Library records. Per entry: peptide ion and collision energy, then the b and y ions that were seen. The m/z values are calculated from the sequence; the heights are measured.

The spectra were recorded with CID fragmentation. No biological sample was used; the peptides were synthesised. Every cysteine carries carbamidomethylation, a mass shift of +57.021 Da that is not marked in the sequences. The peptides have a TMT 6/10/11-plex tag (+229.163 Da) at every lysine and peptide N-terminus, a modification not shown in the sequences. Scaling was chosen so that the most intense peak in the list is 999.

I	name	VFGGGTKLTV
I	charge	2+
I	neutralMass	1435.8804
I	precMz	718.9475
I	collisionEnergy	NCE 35
         质荷比         相对强度           归属
     329.239          440          b_1
     476.307          230          b_2
     533.328          110          b_3
     553.342          390        b_7++
     590.350          100          b_4
     609.884          929        b_8++
     647.371           70          b_5
     660.408          999        b_9++
     689.476           90          y_4
     748.419           40          b_6
     790.524           50          y_5
     847.545           70          y_6
     904.567          140          y_7
     961.588          420          y_8
    1108.656          809          y_9
END

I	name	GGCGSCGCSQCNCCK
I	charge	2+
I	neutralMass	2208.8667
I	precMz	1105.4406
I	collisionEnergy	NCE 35
         质荷比         相对强度           归属
     376.276          189          y_1
     504.244          189          b_3
     536.306          132          y_2
     648.297          547          b_5
     673.270           75        y_8++
     696.337          396          y_3
     701.780          113        y_9++
     808.328          452          b_6
     810.380          264          y_4
     853.822          396       y_12++
     865.349          170          b_7
     933.838          245       y_13++
     962.348          358       y_14++
     970.411          999          y_5
    1025.380          773          b_8
    1098.469          245          y_6
    1185.501          509          y_7
    1240.471          584         b_10
    1400.501           94         b_11
    1402.553          622          y_9
    1514.544          189         b_12
    1562.584          283         y_10
    1674.575          189         b_13
    1706.637           57         y_12
    1834.605           75         b_14
    1866.668          151         y_13
    1923.690           57         y_14
END

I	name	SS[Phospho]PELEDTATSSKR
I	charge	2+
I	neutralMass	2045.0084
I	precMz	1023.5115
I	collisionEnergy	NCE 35
         质荷比         相对强度           归属
     317.202           10          b_1
     484.201           50          b_2
     490.290           20        y_7++
     532.377           20          y_2
     547.804           10        y_8++
     581.253           10          b_3
     612.325           30        y_9++
     619.409           70          y_3
     706.441           50          y_4
     710.296           40          b_4
     733.388           20       y_11++
     781.915           60       y_12++
     807.489           60          y_5
     823.380           80          b_5
     865.414           80       y_13++
     878.526           50          y_6
     936.456           60       b_13++
     952.423          320          b_6
     979.573          999          y_7
    1067.450          130          b_7
    1094.600           70          y_8
    1223.643           40          y_9
    1239.534           20          b_9
    1336.727           40         y_10
    1340.582           10         b_10
    1562.822          150         y_12
    1871.904           20         b_13
END

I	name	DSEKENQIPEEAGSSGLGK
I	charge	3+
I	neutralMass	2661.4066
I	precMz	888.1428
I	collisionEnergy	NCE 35
         质荷比         相对强度           归属
     345.197           40          b_1
     376.276           20          y_1
     432.229           10          b_2
     433.297          110          y_2
     459.768           20        b_4++
     524.290           60        b_5++
     546.381           40          y_3
     561.272           30          b_3
     581.311          120        b_6++
     603.403          130          y_4
     630.835          110       y_11++
     645.341          999        b_7++
     687.377           30       y_12++
     690.435          110          y_5
     701.883          869        b_8++
     750.409           30        b_9++
     777.467           80          y_6
     814.930          120       b_10++
     834.488          220          y_7
     905.525          160          y_8
     914.970          110       b_12++
     943.481           80       b_13++
     986.997           80       b_14++
    1030.513           60       b_15++
    1034.568           90          y_9
    1047.572           20          b_5
    1051.578           40       y_16++
    1059.024           50       b_16++
    1115.566           70       b_17++
    1116.100           60       y_17++
    1144.076           30       b_18++
    1159.616           70       y_18++
    1161.615           30          b_6
    1163.611           40         y_10
    1260.663          759         y_11
    1289.674           70          b_7
    1373.747           30         y_12
    1402.758          220          b_8
    1615.849           10         y_14
END

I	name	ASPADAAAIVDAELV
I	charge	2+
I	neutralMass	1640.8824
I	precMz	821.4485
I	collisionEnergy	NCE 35
         质荷比         相对强度           归属
     301.207           44          b_1
     546.277          111          y_5
     556.329           89          b_4
     645.345          555          y_6
     671.356           44          b_5
     742.393           44          b_6
     758.429          178          y_7
     884.468          222          b_8
     997.552          999          b_9
    1096.620          378         b_10
    1211.647           67         b_11
    1282.684           44         b_12
    1411.727           44         b_13
END

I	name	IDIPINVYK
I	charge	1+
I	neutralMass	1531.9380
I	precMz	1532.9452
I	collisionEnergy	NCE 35
         质荷比         相对强度           归属
     458.281          170          b_2
     539.339          150          y_2
     571.365          200          b_3
     638.407           70          y_3
     668.418           50          b_4
     752.450          190          y_4
     781.502          110          b_5
     865.534           20          y_5
     895.545          240          b_6
     962.587          999          y_6
     994.613          330          b_7
    1075.671          719          y_7
    1157.677          280          b_8
    1190.698          260          y_8
END

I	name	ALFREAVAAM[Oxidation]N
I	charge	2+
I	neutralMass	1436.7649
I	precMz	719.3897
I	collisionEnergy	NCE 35
         质荷比         相对强度           归属
     280.096          130          y_2
     301.207          174          b_1
     351.133           43          y_3
     414.291          130          b_2
     422.170           87          y_4
     423.755          130        b_5++
     459.274          130        b_6++
     508.808          217        b_7++
     512.748           43        y_9++
     521.239           87          y_5
     544.327          434        b_8++
     561.360          130          b_3
     569.290           87       y_10++
     579.845          739        b_9++
     592.276          130          y_6
     653.363          999       b_10++
     846.503          174          b_5
     877.420           87          y_8
     917.541          174          b_6
    1016.609          391          b_7
    1024.488          130          y_9
    1087.646          304          b_8
    1137.572          130         y_10
    1158.683          304          b_9
END

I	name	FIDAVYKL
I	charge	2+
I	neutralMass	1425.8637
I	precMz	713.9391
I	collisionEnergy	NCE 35
         质荷比         相对强度           归属
     376.249           20        y_4++
     377.239          240          b_1
     489.360          130          y_2
     490.323          190          b_2
     605.350          999          b_3
     648.392          589        b_7++
     652.423          290          y_3
     676.387          180          b_4
     751.492          120          y_4
     775.455          230          b_5
     822.529          889          y_5
     937.556          260          y_6
     938.518          230          b_6
    1050.640          220          y_7
END

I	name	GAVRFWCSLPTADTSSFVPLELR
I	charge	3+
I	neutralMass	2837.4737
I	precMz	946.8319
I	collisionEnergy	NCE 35
         质荷比         相对强度           归属
     288.203           80          y_2
     358.229           20          b_2
     380.737           10        b_5++
     417.246           10          y_3
     457.297           10          b_3
     473.777           60        b_6++
     524.295           10        y_9++
     530.330           40          y_4
     553.792           50        b_7++
     597.308          260        b_8++
     613.398           10          b_4
     627.382          430          y_5
     653.850          310        b_9++
     702.376           90       b_10++
     726.451          150          y_6
     752.900          150       b_11++
     760.467           20          b_5
     766.901          180       y_14++
     788.419          130       b_12++
     823.443           50       y_15++
     845.932          999       b_13++
     866.959           10       y_16++
     873.519          210          y_7
     896.456          270       b_14++
     939.972           20       b_15++
     960.551          220          y_8
     983.488          180       b_16++
    1040.014           50       y_18++
    1047.583          330          y_9
    1057.022          340       b_17++
    1106.577          609          b_7
    1113.549           10       y_19++
    1148.631          679         y_10
    1155.083           20       b_19++
    1193.609           90          b_8
    1211.625           40       b_20++
    1241.133           40       y_21++
    1263.658          220         y_11
    1276.652          500       y_22++
    1306.693          380          b_9
    1332.688          170       b_22++
    1334.695          150         y_12
    1435.743           80         y_13
    1504.793           20         b_11
    1532.796          330         y_14
    1575.830           20         b_12
    1645.880           30         y_15
    1690.857           30         b_13
    1732.912           20         y_16
END

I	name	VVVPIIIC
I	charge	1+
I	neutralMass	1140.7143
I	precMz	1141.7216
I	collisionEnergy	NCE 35
         质荷比         相对强度           归属
     329.239           70          b_1
     428.307          519          b_2
     527.375          999          b_3
     615.353          140          y_5
     624.428          190          b_4
     714.422          100          y_6
     737.512          440          b_5
     850.596          769          b_6
     963.680          969          b_7
END

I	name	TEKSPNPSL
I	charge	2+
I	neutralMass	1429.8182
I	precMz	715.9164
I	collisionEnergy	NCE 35
         质荷比         相对强度           归属
     316.187          100          y_3
     331.218           30          b_1
     452.779          100        b_4++
     460.260           90          b_2
     486.290           10        y_7++
     501.305           20        b_5++
     527.282           50          y_5
     558.327          999        b_6++
     606.853          200        b_7++
     614.314           30          y_6
     650.369          450        b_8++
     817.518           80          b_3
     904.550          150          b_4
     971.572          120          y_7
    1100.615           50          y_8
    1115.646          260          b_6
END